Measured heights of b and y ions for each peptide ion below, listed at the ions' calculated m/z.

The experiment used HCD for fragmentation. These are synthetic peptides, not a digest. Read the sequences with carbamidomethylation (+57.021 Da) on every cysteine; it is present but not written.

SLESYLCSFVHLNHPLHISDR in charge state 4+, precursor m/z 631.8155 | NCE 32
productMz 175.119 ab 42 label y1
productMz 201.123 ab 100 label b2
productMz 314.164 ab 8 label y5++
productMz 330.166 ab 12 label b3
productMz 377.178 ab 8 label y3
productMz 417.198 ab 8 label b4
productMz 419.233 ab 32 label y7++
productMz 487.762 ab 7 label y8++
productMz 490.262 ab 12 label y4
productMz 544.783 ab 7 label y9++
productMz 557.962 ab 14 label y14+++
productMz 601.325 ab 12 label y10++
productMz 611.306 ab 34 label y15+++
productMz 627.321 ab 26 label y5
productMz 649.000 ab 29 label y16+++
productMz 669.855 ab 39 label y11++
productMz 703.355 ab 13 label y17+++
productMz 719.389 ab 31 label y12++
productMz 732.365 ab 24 label y18+++
productMz 740.405 ab 13 label y6
productMz 792.923 ab 16 label y13++
productMz 836.439 ab 49 label y14++
productMz 837.458 ab 54 label y7
productMz 916.455 ab 62 label y15++
productMz 972.997 ab 23 label y16++
productMz 974.517 ab 16 label y8
productMz 1088.560 ab 8 label y9
productMz 1201.644 ab 8 label y10

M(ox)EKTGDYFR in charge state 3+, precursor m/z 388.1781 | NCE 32
productMz 161.597 ab 2 label y2++
productMz 175.119 ab 45 label y1
productMz 243.129 ab 6 label y3++
productMz 277.085 ab 2 label b2
productMz 300.642 ab 1 label y4++
productMz 322.187 ab 100 label y2
productMz 329.153 ab 1 label y5++
productMz 379.677 ab 1 label y6++
productMz 405.180 ab 1 label b3
productMz 443.725 ab 3 label y7++
productMz 485.251 ab 66 label y3
productMz 506.228 ab 1 label b4
productMz 508.246 ab 1 label y8++
productMz 600.278 ab 15 label y4
productMz 657.299 ab 23 label y5
productMz 678.276 ab 2 label b6
productMz 758.347 ab 22 label y6

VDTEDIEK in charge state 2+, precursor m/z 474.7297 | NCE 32
productMz 147.113 ab 10 label y1
productMz 215.103 ab 40 label b2
productMz 276.155 ab 22 label y2
productMz 316.150 ab 2 label b3
productMz 367.682 ab 1 label y6++
productMz 389.239 ab 16 label y3
productMz 504.266 ab 23 label y4
productMz 633.309 ab 15 label y5
productMz 734.357 ab 94 label y6
productMz 849.384 ab 100 label y7

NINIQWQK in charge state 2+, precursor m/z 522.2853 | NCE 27
productMz 147.113 ab 8 label y1
productMz 228.134 ab 41 label b2
productMz 275.171 ab 5 label y2
productMz 342.177 ab 13 label b3
productMz 351.700 ab 1 label y5++
productMz 408.722 ab 1 label y6++
productMz 455.261 ab 4 label b4
productMz 461.251 ab 16 label y3
productMz 465.264 ab 4 label y7++
productMz 583.320 ab 1 label b5
productMz 589.309 ab 18 label y4
productMz 702.393 ab 18 label y5
productMz 769.399 ab 1 label b6
productMz 816.436 ab 100 label y6
productMz 897.458 ab 1 label b7
productMz 929.520 ab 2 label y7